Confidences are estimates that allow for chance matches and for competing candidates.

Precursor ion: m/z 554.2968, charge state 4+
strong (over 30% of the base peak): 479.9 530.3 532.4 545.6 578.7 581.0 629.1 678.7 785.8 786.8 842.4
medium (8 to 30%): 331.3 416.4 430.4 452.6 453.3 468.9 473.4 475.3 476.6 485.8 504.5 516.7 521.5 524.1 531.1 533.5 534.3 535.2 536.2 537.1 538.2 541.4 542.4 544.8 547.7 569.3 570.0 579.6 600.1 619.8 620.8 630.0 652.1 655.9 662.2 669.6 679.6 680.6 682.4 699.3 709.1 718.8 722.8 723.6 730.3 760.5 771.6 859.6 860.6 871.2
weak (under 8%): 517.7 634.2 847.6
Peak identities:
y3	331.3
y5	475.3
b10^2+	530.3
y6	532.4
y6 M+1	533.5
y12^2+	578.7
b17^3+	581.0
y13^2+	629.1
y14^2+	678.7
y8 or b7	760.5
b15^2+	785.8
b16^2+	842.4
b8	859.6
b8 M+1	860.6
Possible identities:
- FHGYSPAVVTGKPLDLGGSVGR (confidence 99%)
PTMs: none
Formula: C100H156N28O29
Monoisotopic mass: 2213.1593 Da
Explained intensity: 42%
Cleavages seen: 7 of 21
Observed mass: 2213.158 Da
Residues the ladder does not order: F1-V8, G11-D15, G18-S19, V20-R22

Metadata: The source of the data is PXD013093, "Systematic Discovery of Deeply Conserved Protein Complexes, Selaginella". The specimen is from Selaginella moellendorffii. The sample: run type: fraction series; material: green tissue; extract: native protein extract, size exclusion chromatography; fraction: SEC fraction 06. Digestion: trypsin. Mass spectrometer: Orbitrap Fusion Lumos. Fragments were measured at unit resolution, so match them within 0.5 m/z.